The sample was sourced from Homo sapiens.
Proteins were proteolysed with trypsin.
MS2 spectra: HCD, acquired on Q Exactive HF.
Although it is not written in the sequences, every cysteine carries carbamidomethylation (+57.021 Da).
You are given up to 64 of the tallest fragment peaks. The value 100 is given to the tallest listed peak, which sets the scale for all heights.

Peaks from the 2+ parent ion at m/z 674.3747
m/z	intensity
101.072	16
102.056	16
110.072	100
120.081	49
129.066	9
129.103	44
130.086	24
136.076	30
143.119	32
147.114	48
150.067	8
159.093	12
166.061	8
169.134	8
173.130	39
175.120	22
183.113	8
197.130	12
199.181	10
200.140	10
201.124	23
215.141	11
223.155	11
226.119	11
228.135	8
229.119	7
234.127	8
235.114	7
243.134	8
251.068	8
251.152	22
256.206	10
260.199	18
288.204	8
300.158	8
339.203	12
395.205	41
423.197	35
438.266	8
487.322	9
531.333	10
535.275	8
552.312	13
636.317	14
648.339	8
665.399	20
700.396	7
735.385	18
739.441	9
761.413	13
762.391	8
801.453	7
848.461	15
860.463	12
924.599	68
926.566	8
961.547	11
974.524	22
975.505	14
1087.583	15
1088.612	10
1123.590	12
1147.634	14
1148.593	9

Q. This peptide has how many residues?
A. Length: 12 residues.

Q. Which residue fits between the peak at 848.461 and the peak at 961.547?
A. Difference 113.086, in line with leucine or isoleucine (L/I) (residue mass 113.084).

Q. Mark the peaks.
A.
immonium E	102.056
a2	173.130
y1	175.120
b2-H2O	183.113
b2	201.124
y4	535.275
y5	636.317
y6	735.385
y7	848.461
b9	926.566
y8	961.547
y10	1147.634

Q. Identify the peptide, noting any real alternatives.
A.
- TVGELLVTICSR [99%]

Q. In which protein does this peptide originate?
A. Talin-2 (TLN2, Q9Y4G6), residues 109 to 120.

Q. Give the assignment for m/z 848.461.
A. What appears at m/z 848.461 is y7, namely the last 7 residues (LVTICSR), charge 1+.

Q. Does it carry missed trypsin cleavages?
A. Zero missed sites.

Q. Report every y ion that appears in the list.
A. y1, y4, y5, y6, y7, y8 and y10.